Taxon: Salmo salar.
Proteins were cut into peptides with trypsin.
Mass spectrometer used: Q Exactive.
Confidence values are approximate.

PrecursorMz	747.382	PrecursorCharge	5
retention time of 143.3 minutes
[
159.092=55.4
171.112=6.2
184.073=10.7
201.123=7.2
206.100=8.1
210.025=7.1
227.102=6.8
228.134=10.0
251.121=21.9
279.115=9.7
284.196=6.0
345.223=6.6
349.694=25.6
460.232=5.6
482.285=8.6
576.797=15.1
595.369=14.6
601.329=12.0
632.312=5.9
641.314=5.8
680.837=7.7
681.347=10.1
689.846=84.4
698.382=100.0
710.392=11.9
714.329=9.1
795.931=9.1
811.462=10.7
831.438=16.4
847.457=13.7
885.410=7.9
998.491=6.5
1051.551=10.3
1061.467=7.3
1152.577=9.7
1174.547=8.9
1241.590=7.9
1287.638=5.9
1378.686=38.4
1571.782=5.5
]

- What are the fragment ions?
  m/z 345.22: y3 +GLR
m/z 482.29: y4 +H
m/z 595.37: y5 +L
m/z 710.39: y6 +D
m/z 847.46: y7 +H
m/z 1051.55: y9 +GF
m/z 1152.58: y10 +T
m/z 576.80: y10++
m/z 641.31: y11++ +E
m/z 1378.69: y12 +P
m/z 689.85: y12++
m/z 460.23: y12+++
m/z 795.93: y14++ +VL
m/z 831.44: y15++ +A
m/z 279.12: b2 +MF
m/z 1061.47: b9
m/z 1174.55: b10 +L
m/z 1287.64: b11 +L
m/z 1571.78: b14 +NLG
m/z 632.31: y11-H2O++
m/z 680.84: y12-H2O++
m/z 251.12: a2
m/z 171.11: internal GL
m/z 201.12: internal LS
m/z 227.10: internal PE
m/z 228.13: internal LN
m/z 284.20: internal LAV
m/z 159.09: immonium W

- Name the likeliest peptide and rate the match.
  MFAGLSHMWLLNLGWNSLAVLPETGFHDLHGLR (very high)

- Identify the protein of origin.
  Insulin-like growth factor-binding protein complex acid labile subunit (LOC106601095, A0A1S3R9S0), residues 159 to 191.

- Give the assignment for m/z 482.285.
  The signal at m/z 482.285 corresponds to y4, namely the last 4 residues (HGLR), charge 1+.